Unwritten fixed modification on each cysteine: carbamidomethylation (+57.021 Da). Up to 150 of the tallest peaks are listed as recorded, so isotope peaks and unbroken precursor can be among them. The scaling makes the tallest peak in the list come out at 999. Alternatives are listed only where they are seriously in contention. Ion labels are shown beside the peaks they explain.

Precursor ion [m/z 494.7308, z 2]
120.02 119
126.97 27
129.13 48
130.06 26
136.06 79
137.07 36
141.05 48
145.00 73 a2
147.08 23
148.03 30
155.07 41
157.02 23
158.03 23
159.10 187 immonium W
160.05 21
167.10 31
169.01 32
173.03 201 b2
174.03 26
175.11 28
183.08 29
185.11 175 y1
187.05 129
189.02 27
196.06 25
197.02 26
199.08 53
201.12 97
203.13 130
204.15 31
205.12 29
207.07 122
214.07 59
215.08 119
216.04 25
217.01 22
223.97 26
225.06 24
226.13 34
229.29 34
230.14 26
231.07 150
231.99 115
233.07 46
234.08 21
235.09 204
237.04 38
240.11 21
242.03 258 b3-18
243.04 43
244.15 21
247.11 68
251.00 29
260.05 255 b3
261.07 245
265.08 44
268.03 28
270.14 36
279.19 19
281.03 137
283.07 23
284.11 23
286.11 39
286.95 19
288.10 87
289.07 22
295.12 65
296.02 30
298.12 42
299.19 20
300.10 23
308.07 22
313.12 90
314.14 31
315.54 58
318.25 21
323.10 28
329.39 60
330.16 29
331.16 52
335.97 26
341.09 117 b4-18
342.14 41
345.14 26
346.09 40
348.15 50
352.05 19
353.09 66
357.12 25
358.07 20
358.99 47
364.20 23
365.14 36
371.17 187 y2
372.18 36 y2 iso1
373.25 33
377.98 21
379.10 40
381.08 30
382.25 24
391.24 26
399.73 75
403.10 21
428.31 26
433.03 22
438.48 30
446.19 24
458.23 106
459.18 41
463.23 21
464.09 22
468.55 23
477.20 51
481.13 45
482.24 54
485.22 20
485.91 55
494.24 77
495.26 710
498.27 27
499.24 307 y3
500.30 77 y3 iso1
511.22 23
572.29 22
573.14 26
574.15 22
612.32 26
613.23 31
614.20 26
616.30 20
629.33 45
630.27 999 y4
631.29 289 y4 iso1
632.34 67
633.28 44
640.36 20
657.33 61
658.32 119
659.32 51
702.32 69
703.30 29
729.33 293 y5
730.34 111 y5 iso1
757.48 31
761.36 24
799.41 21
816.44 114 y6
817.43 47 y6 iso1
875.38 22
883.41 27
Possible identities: {"DGSVMQWR[Label:13C(6)15N(4)]": "99%"}
Calculated mass: 987.4472 Da | Intensity explained: 36% | Backbone bonds with an ion: 6 of 7 | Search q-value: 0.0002 | Protein match: Trehalose synthase complex regulatory subunit TSL1 (TSL1, P38427) | Position in protein: 587-594

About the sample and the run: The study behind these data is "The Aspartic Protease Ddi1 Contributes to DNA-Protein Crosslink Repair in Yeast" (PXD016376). Sample organism: Saccharomyces cerevisiae. Sample details: material: chromatin fraction. The digestion used trypsin. The instrument in this experiment was Orbitrap Fusion; ions were fragmented by HCD. Fragment tolerance: 0.5 m/z.